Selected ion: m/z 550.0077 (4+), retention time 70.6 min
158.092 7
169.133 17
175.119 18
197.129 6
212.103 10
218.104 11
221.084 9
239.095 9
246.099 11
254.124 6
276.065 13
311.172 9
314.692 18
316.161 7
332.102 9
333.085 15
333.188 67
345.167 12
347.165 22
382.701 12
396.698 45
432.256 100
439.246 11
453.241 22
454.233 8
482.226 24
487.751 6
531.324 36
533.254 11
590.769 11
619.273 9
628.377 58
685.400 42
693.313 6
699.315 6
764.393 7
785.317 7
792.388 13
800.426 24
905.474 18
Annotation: 175.119 [y1]; 333.188 [y3]; 432.256 [y4]; 531.324 [y5]; 628.377 [y6]; 314.692 [y6++]; 685.400 [y7]; 800.426 [y8]; 482.226 [b4]; 693.313 [b6]; 347.165 [b6++]; 792.388 [b7]; 396.698 [b7++]; 905.474 [b8]; 453.241 [b8++]; 533.254 [b9++]; 590.769 [b10++]; 619.273 [b11++]; 785.317 [b14++]; 158.092 [y1-NH3]; 316.161 [y3-NH3]; 764.393 [a7]; 169.133 [int(PV-CO)]; 197.129 [int(PV)]; 212.103 [int(PN)]; 276.065 [int(C[Carbamidomethyl]D)]; 311.172 [int(PNV)]; 333.085 [int(C[Carbamidomethyl]DG)]; 699.315 [int(PNVIC[Carbamidomethyl]D)]
Peptide call: NMVHPNVIC[Carbamidomethyl]DGC[Carbamidomethyl]N[Deamidated]GPVVGTR
Conf.: 85%
Other candidates: something else (prob. 15%)
Modified residues: carbamidomethylation on C9, carbamidomethylation on C12 and deamidation on N13
Elemental formula: C89H145N29O30S3
Calculated mass: 2195.9874 Da
Explained intensity: 86%
Protein: Sequestosome-1 (SQSTM1, Q13501)
Taxon: Homo sapiens
Measured neutral mass: 2196.002 Da
Order not fixed by the main ion series: N1-H4, P5-N6, G18-T19

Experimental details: The sample is from Homo sapiens. R-catcher pull-down; lysis in guanidine with TCEP and chloroacetamide; tryptic digestion; high-pH RPLC fractionation concatenated to 12 fractions; nano-LC C18 50 cm, Q Exactive, data-dependent MS/MS. Conditions of this sample: material: cell line lysate, R-catcher-enriched proteins; treatment: R-catcher pull-down (N-terminal arginylation binder); extract: whole-protein tryptic digest, high-pH RPLC fractionated; fraction: high-pH fraction 09. Digestion of the proteins employed trypsin. The fragmentation method was HCD, and the measurements were made on Q Exactive.